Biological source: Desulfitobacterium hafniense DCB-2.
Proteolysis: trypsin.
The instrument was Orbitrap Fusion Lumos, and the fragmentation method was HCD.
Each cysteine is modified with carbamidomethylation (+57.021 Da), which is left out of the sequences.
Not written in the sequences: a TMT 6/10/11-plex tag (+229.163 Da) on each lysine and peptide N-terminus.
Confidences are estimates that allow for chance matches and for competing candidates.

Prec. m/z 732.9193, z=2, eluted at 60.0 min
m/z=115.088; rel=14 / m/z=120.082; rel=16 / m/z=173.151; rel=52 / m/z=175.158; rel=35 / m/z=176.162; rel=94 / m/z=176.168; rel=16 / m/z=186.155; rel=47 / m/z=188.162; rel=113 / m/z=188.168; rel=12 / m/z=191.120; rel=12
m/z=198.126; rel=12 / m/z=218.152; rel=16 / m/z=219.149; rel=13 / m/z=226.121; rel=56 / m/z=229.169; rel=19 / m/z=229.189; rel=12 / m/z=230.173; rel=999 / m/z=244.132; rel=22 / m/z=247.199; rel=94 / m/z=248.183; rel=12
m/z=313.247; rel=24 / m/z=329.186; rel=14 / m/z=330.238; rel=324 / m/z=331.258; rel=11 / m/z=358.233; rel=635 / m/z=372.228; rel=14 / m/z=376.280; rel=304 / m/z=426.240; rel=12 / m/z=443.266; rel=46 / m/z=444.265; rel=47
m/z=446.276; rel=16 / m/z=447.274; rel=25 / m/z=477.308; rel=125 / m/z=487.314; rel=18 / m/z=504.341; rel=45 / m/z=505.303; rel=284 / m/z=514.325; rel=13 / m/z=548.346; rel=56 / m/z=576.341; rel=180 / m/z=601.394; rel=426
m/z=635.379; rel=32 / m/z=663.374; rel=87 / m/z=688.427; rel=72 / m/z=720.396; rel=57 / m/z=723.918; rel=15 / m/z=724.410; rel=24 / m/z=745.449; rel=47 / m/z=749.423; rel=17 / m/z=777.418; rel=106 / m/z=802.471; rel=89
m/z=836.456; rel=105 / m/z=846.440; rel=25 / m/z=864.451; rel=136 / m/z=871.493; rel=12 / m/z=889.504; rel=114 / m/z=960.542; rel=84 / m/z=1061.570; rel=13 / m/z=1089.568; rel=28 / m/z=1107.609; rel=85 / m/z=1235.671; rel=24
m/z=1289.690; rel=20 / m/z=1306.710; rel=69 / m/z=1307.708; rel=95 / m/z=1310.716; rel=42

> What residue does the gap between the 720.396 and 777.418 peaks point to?
Peak-to-peak difference 57.022; matches glycine (G), residue mass 57.021.

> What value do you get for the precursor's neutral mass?
1463.824 Da, where the mass equals 2 times (m/z − 1.00728).

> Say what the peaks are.
376.280,y_1
504.341,y_2
601.394,y_3
688.427,y_4
745.449,y_5
802.471,y_6
889.504,y_7
960.542,y_8
1107.609,y_9
358.233,b_1
505.303,b_2
576.341,b_3
663.374,b_4
720.396,b_5
777.418,b_6
864.451,b_7
1089.568,b_9
487.314,y_2-NH3
871.493,y_7-H2O
846.440,b_7-H2O
330.238,a_1
477.308,a_2
548.346,a_3
635.379,a_4
749.423,a_6
836.456,a_7
1061.570,a_9
723.918,p-H2O(2+)
724.410,p-NH3(2+)
198.126,int. PQ-CO
226.121,int. PQ
120.082,imm. F
230.173,tag ion

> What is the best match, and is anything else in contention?
QFASGGSPQK
Probability correct: 99%

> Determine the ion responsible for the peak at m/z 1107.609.
m/z 1107.609 represents y_9, namely the last 9 residues (FASGGSPQK), charge 1+.